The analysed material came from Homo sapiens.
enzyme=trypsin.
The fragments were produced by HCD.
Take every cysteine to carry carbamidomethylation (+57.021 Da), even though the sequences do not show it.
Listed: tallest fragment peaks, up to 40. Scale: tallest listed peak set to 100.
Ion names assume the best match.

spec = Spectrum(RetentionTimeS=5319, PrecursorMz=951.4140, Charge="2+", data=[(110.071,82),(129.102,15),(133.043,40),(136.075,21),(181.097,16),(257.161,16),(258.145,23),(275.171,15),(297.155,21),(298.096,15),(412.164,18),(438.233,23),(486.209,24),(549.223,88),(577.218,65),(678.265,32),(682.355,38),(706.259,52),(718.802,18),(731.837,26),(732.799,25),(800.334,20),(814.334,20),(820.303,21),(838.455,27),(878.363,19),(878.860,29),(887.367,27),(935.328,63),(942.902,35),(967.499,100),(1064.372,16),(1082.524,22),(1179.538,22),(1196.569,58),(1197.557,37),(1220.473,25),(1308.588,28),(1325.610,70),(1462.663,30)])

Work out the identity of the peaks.
275.171: y2; 438.233: y3; 682.355: y5; 838.455: y6; 967.499: y7; 1082.524: y8; 1196.569: y9; 1325.610: y10; 1462.663: y11; 731.837: y11++; 577.218: b5; 706.259: b6; 820.303: b7; 935.328: b8; 1064.372: b9; 1220.473: b10; 732.799: b12++; 814.334: b13++; 878.363: b14++; 129.102: y1-H2O; 257.161: y2-H2O; 258.145: y2-NH3; 1179.538: y9-NH3; 1308.588: y10-NH3; 181.097: a2; 549.223: a5; 678.265: a6; 942.902: parent-NH3++; 298.096: internal-CH; 110.071: immonium H; 133.043: immonium C(cam); 136.075: immonium Y; 878.860: b14++ iso1

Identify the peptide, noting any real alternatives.
[-17.0265]-QPACHENDERPFYQK
Conf.: 99%
Also possible: none